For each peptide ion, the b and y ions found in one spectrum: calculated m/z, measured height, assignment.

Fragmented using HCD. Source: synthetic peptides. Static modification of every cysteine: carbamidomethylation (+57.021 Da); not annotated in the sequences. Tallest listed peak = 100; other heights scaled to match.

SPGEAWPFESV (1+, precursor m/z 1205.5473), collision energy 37
118.086	25 y1
185.092	51 b2
205.118	49 y2
242.114	81 b3
371.156	91 b4
442.193	100 b5
578.282	47 y5
628.273	31 b6

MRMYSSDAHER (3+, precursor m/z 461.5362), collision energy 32
175.119	58 y1
221.114	93 y3++
256.632	75 y4++
288.149	25 b2
304.162	65 y2
314.146	14 y5++
335.146	10 b5++
357.662	9 y6++
419.189	34 b3
441.220	81 y3
512.258	62 y4
582.253	42 b4
627.284	51 y5
669.285	23 b5
714.317	20 y6
756.317	12 b6
801.349	16 y7
871.344	100 b7
942.381	14 b8

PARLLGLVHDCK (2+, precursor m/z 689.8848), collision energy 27
147.113	10 y1
307.143	100 y2
325.198	8 b3
422.170	35 y3
479.303	6 b9++
536.817	23 b10++
551.366	11 b5
559.229	37 y4
616.832	47 b11++
641.358	3 y11++
658.298	20 y5
721.472	20 b7
820.540	44 b8
828.403	13 y7
941.487	4 y8
957.599	30 b9
1054.571	4 y9
1072.626	69 b10

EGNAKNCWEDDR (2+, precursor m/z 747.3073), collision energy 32
175.119	32 y1
187.071	4 b2
290.146	68 y2
301.114	30 b3
372.151	11 b4
405.173	16 y3
500.246	2 b5
534.215	13 y4
561.735	14 y8++
597.254	17 y9++
614.289	3 b6
654.275	3 y10++
682.786	10 y11++
720.295	19 y5
880.325	33 y6
994.368	100 y7
1122.463	24 y8
1193.500	4 y9
1204.469	4 b10

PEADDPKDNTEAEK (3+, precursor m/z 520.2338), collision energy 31
147.113	11 y1
227.103	24 b2
276.155	3 y2
298.140	9 b3
347.193	4 y3
413.167	9 b4
467.727	17 y8++
516.254	100 y9++
528.194	58 b5
577.283	4 y5
666.799	3 y12++
691.326	11 y6
731.321	10 y13++
806.353	50 y7
934.448	4 y8

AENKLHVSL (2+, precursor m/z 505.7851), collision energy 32
110.071	100 immonium H
132.102	21 y1
201.087	46 b2
219.134	72 y2
315.130	6 b3
318.202	6 y3
347.188	53 b6++
396.722	21 b7++
405.745	17 y7++
440.238	38 b8++
443.225	7 b4
455.261	22 y4
470.267	6 y8++
556.309	13 b5
568.345	13 y5
693.368	67 b6
696.440	13 y6
792.436	24 b7
810.483	36 y7
879.468	7 b8
939.526	4 y8

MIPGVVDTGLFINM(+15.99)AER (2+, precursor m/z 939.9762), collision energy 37
175.119	100 y1
245.132	31 b2
304.162	18 y2
375.199	44 y3
399.206	4 b4
522.234	14 y4
636.277	50 y5
749.361	34 y6
817.914	7 y15++
896.429	51 y7
1009.514	18 y8
1066.535	53 y9
1167.583	56 y10
1282.610	55 y11
1381.678	32 y12
1537.768	10 y14
1634.821	7 y15

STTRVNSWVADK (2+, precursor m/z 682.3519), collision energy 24
147.113	70 y1
262.140	56 y2
333.177	99 y3
432.245	33 y4
466.733	10 b8++
516.267	8 b9++
705.357	10 y6
746.379	10 b7
819.400	8 y7
918.468	8 y8
932.458	44 b8
1031.527	100 b9
1102.564	74 b10
1217.591	87 b11

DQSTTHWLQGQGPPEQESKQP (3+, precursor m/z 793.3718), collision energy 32
116.071	100 y1
244.093	47 b2
244.129	11 y2
331.125	7 b3
372.224	7 y3
459.256	9 y4
471.730	8 y8++
520.256	16 y9++
533.220	3 b5
548.767	5 y10++
549.254	8 b9++
577.765	3 b10++
588.299	4 y5
670.279	37 b6
716.357	11 y6
718.831	3 b13++
845.400	4 y7
856.358	46 b7
942.453	21 y8
969.442	34 b8
1039.505	26 y9
1067.993	5 b19++
1068.011	5 y19++
1096.527	14 y10
1097.501	27 b9
1132.022	5 b20++
1132.041	5 y20++
1154.522	10 b10
1281.607	5 y12
1282.581	12 b11
1339.603	15 b12

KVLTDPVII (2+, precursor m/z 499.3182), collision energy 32
132.102	29 y1
228.171	1 b2
245.186	34 y2
327.695	8 b6++
341.255	4 b3
441.307	1 y4
442.302	3 b4
557.329	41 b5
654.382	18 b6
753.451	100 b7
866.535	18 b8